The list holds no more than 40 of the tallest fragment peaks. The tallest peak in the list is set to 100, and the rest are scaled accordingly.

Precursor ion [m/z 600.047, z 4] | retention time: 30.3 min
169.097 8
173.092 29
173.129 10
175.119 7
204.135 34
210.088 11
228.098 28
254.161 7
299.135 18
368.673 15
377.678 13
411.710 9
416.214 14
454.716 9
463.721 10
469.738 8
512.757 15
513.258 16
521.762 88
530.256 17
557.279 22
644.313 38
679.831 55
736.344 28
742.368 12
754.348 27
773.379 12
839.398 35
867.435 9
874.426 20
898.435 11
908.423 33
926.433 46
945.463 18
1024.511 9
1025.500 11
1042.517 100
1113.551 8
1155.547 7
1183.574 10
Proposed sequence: ATPRPDSNSLASSAPATKDNPDGK (0.99)
Calculated monoisotopic mass: 2396.1568 Da
Explained intensity: 76%
Backbone bonds with an ion: 13 of 23
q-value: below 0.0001
Protein match: Treacle protein (Tcof1, O08784)
Precursor neutral mass: 2396.159 Da
Peak assignments:
169.10,internal AP
173.09,b2
204.14,y2
254.16,internal PR
416.21,y4
454.72,b9-H2O(2+)
463.72,b9(2+)
512.76,y10-H2O(2+)
513.26,y10-H2O(2+) 13C
521.76,y10(2+)
530.26,y5
557.28,y11(2+)
644.31,y13(2+)
679.83,y14(2+)
742.37,y22(3+)
773.38,y7
839.40,b8
874.43,y8
898.44,a9
908.42,b9-H2O
926.43,b9
945.46,y9
1024.51,y10-H2O
1042.52,y10
1113.55,y11

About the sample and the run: Biological source: Mus musculus. enzyme=trypsin. Mass spectrometer: Q Exactive HF-X. Fragmentation method: HCD.